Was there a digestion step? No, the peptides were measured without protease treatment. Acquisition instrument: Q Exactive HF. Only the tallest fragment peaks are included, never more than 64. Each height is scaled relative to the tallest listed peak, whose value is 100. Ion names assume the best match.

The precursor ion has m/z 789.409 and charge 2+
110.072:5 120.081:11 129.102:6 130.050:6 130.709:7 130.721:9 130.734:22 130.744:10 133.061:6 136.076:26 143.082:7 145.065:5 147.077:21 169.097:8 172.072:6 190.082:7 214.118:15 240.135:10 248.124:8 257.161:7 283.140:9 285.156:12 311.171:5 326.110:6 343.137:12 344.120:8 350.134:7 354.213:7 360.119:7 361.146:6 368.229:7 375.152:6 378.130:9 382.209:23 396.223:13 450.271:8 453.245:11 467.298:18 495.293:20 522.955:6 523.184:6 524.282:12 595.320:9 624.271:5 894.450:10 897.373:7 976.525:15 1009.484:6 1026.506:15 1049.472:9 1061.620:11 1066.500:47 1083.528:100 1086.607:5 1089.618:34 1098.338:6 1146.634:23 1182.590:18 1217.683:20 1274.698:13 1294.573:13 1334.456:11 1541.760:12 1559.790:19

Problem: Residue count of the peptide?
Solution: It has 18 residues.

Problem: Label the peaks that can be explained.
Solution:
* 133.06 = y1+
* 169.10 = internal PA
* 172.07 = y2-H2O+
* 190.08 = y2+
* 283.14 = internal GGPA
* 285.16 = internal GNL
* 343.14 = y4-H2O+
* 344.12 = y4-NH3+
* 361.15 = y4+
* 368.23 = a5+
* 396.22 = b5+
* 467.30 = a6+
* 495.29 = b6+
* 976.53 = b11+
* 1009.48 = y11-NH3+
* 1026.51 = y11+
* 1061.62 = a12+
* 1066.50 = y12-NH3+
* 1083.53 = y12+
* 1089.62 = b12+
* 1146.63 = b13+
* 1182.59 = y13+
* 1217.68 = b14+
* 1274.70 = b15+

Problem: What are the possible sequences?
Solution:
* LGGPAVGPRGNLGAGNGN (secure, 99%)

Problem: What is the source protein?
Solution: Matrin-3 (MATR3, P43243), residues 365 to 382.

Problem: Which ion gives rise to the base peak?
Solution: The peak at m/z 1083.528 is the ion y12+, which here means the last 12 residues (GPRGNLGAGNGN), charge 1+.